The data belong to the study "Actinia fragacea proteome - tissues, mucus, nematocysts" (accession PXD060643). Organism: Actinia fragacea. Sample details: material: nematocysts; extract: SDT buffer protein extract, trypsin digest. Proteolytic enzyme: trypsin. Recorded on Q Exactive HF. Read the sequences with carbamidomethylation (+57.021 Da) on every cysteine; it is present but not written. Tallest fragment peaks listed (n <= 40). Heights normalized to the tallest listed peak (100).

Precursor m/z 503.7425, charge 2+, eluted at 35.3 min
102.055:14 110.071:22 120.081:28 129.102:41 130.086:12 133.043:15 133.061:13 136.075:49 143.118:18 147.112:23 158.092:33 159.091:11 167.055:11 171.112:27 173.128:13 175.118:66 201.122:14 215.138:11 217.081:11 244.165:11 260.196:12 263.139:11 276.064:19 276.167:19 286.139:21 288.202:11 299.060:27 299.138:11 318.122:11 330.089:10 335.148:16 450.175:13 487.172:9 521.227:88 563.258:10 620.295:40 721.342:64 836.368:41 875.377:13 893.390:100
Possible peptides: {"LGDTVWCR": "99%"}
Mods: only the fixed ones | Calculated monoisotopic mass: 1005.4702 Da | Share of listed intensity explained: 61% | Backbone bonds with an ion: 7 of 7 | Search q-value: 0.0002 | Measured neutral mass: 1005.470 Da
Peak labels: 175.118 is y1+; 335.148 is y2+; 521.227 is y3+; 620.295 is y4+; 721.342 is y5+; 836.368 is y6+; 893.390 is y7+; 171.112 is b2+; 286.139 is b3+; 158.092 is y1-NH3+; 318.122 is y2-NH3+; 875.377 is y7-H2O+; 143.118 is a2+; 173.128 is internal TV-CO; 201.122 is internal TV; 217.081 is internal DT; 133.043 is imm(C(cam)); 159.091 is imm(W)